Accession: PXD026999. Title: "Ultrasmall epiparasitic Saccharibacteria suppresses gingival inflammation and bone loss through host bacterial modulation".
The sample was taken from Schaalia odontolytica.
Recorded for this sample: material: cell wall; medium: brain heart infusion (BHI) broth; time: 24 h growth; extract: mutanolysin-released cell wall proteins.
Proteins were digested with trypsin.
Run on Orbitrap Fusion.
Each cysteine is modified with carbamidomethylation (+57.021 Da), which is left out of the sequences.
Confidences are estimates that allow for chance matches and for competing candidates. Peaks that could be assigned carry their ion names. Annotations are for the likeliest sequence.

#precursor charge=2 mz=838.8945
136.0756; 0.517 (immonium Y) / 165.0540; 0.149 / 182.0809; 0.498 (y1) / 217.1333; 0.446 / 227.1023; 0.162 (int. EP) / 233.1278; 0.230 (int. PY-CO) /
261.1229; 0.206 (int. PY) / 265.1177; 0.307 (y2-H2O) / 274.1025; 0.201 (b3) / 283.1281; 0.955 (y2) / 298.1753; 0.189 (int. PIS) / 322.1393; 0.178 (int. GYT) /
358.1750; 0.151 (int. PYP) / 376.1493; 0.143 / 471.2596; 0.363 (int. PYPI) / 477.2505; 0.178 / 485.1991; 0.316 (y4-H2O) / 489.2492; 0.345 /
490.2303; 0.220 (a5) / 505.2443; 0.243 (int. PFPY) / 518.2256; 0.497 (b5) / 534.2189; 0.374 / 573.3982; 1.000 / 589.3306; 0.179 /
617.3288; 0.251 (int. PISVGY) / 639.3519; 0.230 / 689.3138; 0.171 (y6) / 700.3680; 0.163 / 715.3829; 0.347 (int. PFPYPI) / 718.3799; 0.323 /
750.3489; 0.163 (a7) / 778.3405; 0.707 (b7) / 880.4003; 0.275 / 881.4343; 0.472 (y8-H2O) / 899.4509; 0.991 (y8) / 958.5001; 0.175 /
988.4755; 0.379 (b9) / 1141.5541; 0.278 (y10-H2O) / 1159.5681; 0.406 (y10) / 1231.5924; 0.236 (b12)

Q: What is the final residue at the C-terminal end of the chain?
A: Tyrosine (Y).

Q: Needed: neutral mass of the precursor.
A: That works out to 1675.774 Da: (m/z − 1.00728) × 2.

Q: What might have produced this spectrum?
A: SGEPFPYPISVGYTY [99%]